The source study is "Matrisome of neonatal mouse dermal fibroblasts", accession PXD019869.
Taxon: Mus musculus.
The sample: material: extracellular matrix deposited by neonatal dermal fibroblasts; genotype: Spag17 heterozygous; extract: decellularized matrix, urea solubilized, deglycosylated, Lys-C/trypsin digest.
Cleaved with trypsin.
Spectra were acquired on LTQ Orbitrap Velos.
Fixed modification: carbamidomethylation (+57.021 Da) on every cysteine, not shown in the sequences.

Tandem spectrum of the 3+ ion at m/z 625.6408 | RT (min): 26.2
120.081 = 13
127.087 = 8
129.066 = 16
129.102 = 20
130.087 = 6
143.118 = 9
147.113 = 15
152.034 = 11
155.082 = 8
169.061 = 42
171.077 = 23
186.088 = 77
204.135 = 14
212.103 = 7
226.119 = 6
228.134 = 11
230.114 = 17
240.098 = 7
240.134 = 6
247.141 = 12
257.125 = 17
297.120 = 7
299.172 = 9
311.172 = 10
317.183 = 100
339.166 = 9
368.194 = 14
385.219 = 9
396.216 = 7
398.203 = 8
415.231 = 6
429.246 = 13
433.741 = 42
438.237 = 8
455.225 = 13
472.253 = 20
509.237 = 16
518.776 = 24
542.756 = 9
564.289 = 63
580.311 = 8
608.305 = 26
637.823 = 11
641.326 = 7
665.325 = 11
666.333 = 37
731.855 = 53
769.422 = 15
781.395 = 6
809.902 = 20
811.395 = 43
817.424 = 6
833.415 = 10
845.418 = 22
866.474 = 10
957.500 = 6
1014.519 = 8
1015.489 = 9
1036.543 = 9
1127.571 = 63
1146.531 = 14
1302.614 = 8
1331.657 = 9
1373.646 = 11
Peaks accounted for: y1 = 147.113, y2 = 204.135, y3 = 317.183, y10 = 957.500, y11 = 1014.519, y12 = 1127.571, y12 2+ = 564.289, y13 2+ = 637.823, y14 = 1331.657, y14 2+ = 666.333, y15 2+ = 731.855, y16 2+ = 781.395, y17 2+ = 809.902, y18 2+ = 845.418, b2 = 186.088, b3 = 257.125, y1-H2O = 129.102, y1-NH3 = 130.087, y3-H2O = 299.172, b2-NH3 = 169.061, b3-NH3 = 240.098, b4-NH3 = 297.120, GP-CO internal = 127.087, AG internal = 129.066, GP internal = 155.082, P(ox)G internal = 171.077, GTA-H2O internal = 212.103, AGV internal = 228.134, GTA internal = 230.114, F immonium = 120.081
Ranking:
* GQAGVMGFP(ox)GPKGTAGEP(ox)GK (fairly high)
Modified residues: oxidation on P9 and oxidation on P18; Calculated monoisotopic mass: 1873.8992 Da; Precursor mass error: +0.7 ppm; Intensity explained: 62%; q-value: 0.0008; Protein's organism: Mus musculus; Observed mass: 1873.901 Da; Residues the ladder does not order: G1-Q2, P11-E17